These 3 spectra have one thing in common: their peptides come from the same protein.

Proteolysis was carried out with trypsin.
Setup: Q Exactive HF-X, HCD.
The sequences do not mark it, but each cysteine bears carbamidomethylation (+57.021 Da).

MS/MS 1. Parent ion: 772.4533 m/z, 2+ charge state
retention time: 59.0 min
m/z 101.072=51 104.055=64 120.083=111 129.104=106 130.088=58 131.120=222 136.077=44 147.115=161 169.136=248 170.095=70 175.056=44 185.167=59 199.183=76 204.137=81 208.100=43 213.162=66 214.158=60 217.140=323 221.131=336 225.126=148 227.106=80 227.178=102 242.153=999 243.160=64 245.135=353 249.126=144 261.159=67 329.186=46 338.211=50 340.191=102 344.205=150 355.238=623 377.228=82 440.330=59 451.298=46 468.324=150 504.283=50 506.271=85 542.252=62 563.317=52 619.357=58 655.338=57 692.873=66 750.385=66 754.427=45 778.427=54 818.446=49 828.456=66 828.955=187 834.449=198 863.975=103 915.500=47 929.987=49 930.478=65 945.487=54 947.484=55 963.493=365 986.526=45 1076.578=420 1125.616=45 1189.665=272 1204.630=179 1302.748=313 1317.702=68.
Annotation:
147.12	y1 +K
377.23	y3 +MV
506.27	y4 +E
619.36	y5 +L
834.45	y7 +SQ
963.49	y8 +E
1076.58	y9 +I
1189.67	y10 +L
1302.75	y11 +L
242.15	b2 +LQ
355.24	b3 +L
468.32	b4 +L
129.10	y1-H2O
130.09	y1-NH3
945.49	y8-H2O
225.13	b2-NH3
338.21	b3-NH3
451.30	b4-NH3
214.16	a2
440.33	a4
199.18	LL-CO internal
227.18	LL internal
329.19	SQL internal
101.07	imm Q
104.06	imm M
Peptide matches:
1) LQLLIESQLEMVK, probability 0.99

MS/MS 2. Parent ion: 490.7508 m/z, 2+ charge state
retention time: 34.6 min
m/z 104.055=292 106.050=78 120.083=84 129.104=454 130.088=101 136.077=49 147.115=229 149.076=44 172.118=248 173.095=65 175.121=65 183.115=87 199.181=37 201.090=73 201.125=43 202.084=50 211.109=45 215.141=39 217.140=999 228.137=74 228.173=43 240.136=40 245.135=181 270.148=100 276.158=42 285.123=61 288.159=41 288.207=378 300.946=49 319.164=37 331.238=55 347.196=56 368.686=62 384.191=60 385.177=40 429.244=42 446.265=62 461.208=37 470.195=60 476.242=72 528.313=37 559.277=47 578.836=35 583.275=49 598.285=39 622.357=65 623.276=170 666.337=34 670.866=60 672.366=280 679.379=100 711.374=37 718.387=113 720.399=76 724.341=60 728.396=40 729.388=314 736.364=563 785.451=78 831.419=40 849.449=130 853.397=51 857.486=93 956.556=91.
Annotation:
147.12	y1 +K
276.16	y2 +E
347.20	y3 +A
476.24	y4 +E
623.28	y5 +M[+15.9949]
736.36	y6 +I
368.69	y6++
849.45	y7 +I
245.14	b2 +MI
129.10	y1-H2O
130.09	y1-NH3
559.28	y5-CH4SO
672.37	y6-CH4SO
785.45	y7-CH4SO
217.14	a2
173.10	EA-CO internal
201.09	EA internal
104.06	imm M
Peptide matches:
1) MIIM[+15.9949]EAEK, probability 0.99

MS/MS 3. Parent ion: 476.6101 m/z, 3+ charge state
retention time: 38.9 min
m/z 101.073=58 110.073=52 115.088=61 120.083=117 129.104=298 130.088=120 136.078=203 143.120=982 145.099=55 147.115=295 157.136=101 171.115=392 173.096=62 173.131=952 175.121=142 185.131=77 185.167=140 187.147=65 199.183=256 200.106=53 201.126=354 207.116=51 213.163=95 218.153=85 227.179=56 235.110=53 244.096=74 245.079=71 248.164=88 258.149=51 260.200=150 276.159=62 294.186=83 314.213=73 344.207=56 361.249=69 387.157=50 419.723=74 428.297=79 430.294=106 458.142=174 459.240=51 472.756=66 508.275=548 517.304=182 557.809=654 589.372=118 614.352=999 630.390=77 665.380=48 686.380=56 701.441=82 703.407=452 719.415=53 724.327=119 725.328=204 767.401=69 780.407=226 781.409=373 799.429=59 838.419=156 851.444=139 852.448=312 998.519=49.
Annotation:
175.12	y1 +R
430.29	y3 +RV
344.21	y6++ +AAD
472.76	y8++ +QE
508.28	y9++ +A
557.81	y10++ +V
614.35	y11++ +I
201.13	b2 +SI
314.21	b3 +I
173.13	a2
387.16	EAAD internal
101.07	imm Q
Peptide matches:
1) SIIVAQEAADRVR, probability 0.99

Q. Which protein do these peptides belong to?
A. DivIVA domain-containing protein (RAK27_15950, A0AAW9JTH2, Carnobacterium maltaromaticum).

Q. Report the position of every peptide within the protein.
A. SIIVAQEAADRVR (70-82), MIIMEAEK (91-98), LQLLIESQLEMVK (132-144).

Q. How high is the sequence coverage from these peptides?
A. Out of 221 residues, 34; that is 15%.